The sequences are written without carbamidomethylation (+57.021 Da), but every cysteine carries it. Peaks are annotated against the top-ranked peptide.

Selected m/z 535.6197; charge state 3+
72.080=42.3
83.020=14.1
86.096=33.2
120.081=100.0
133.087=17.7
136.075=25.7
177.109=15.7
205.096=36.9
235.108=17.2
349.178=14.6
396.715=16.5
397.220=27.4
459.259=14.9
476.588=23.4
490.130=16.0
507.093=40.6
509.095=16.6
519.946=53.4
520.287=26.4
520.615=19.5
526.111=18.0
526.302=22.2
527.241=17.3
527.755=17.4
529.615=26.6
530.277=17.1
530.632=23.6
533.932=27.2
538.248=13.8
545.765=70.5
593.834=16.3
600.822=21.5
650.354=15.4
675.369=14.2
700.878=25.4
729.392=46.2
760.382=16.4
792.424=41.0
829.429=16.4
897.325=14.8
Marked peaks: 72.080: immonium V | 86.096: immonium L/I | 120.081: immonium F | 136.075: immonium Y | 205.096: b2 | 396.715: y7++ | 529.615: parent-H2O+++ | 600.822: y11++ | 650.354: y12++ | 700.878: y13++ | 729.392: y14++ | 792.424: y7
Peptide call: FGTVTAHVPYGISQK (0.90)
Mods: none; Chemical formula: C74H113N19O21; Calculated mass: 1603.8358 Da; Mass error: +0.9 ppm; Bonds covered: 5 of 14; Protein match: 5'-nucleotidase, cytosolic IB (NT5C1B, F7AJ59); Location: 591-605; Protein's organism: Equus caballus; Neutral mass: 1603.837 Da

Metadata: Sample organism: Equus caballus. The study examines how cryopreservation changes the proteome of stallion spermatozoa. It uses a split-sample design: each ejaculate was divided into a fresh aliquot and a frozen-thawed aliquot. Samples were pooled per stallion before LC-MS/MS proteomics. Recorded for this sample: material: spermatozoa; method: UHPLC-Q-TOF MS/MS, positive mode. Peptides were generated by digestion with trypsin. Acquired with CID fragmentation.